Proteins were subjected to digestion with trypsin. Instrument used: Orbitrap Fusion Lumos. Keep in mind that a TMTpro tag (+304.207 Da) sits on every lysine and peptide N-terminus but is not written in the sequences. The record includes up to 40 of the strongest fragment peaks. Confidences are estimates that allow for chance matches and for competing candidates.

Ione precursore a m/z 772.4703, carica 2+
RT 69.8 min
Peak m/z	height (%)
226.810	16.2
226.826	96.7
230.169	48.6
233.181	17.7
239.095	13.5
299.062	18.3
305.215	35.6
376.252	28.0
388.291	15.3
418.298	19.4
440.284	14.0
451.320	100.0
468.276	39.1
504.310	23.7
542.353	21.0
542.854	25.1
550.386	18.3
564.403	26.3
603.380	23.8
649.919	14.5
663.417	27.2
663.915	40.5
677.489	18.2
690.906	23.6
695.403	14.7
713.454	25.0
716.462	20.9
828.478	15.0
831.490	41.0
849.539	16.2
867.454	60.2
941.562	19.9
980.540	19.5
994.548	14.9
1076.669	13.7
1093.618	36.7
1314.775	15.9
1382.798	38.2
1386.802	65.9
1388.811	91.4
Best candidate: AQVLDYVK
Certainty: 0.90
Modified residues: only the fixed ones; Elemental formula: C59[13C]14H120N12[15N]4O19; Calculated mass: 1542.9267 Da; Error: -0.4 ppm; Explained intensity: 33%; Cleavages seen: 7 of 7
Annotation: whole tag (305.215) | b1 (376.252) | y1 (451.320) | b2 (504.310) | y2 (550.386) | b3 (603.380) | y3 (713.454) | b4 (716.462) | y4 (828.478) | b5 (831.490) | y5 (941.562) | b6 (994.548) | b7 (1093.618)